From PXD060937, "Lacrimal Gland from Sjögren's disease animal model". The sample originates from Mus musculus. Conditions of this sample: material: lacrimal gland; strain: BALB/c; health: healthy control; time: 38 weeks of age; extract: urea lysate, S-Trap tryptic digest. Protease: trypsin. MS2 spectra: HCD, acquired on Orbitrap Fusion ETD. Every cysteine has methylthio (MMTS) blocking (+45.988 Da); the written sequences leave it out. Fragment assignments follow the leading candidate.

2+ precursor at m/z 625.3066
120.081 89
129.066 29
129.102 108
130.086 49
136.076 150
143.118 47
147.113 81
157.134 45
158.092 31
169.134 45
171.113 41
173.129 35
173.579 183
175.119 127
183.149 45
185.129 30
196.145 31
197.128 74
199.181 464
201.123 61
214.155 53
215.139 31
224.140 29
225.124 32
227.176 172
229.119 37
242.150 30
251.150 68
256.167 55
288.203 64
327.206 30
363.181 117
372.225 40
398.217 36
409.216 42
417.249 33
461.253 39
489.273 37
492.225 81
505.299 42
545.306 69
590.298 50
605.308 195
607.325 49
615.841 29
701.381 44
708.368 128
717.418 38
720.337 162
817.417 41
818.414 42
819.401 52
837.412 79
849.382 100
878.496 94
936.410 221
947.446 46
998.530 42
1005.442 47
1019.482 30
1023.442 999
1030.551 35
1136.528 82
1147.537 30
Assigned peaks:
y1 +R	175.12
y3 +GM	363.18
y4 +E	492.23
y5 +I	605.31
y6 +D	720.34
y7 +E	849.38
y8 +S	936.41
y9 +S	1023.44
y10 +L	1136.53
b2 +LL	227.18
y1-NH3	158.09
a2	199.18
int LS-CO	173.13
int LS	201.12
int DI	229.12
Putative IDs:
  LLSSEDIEGMR	0.99
Molecular formula: C51H88N14O20S | Error: -2.7 ppm | Bonds covered: 9 of 10 | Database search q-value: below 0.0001 | Neutral mass: 1248.599 Da | Stretches of unproven order: G9-M10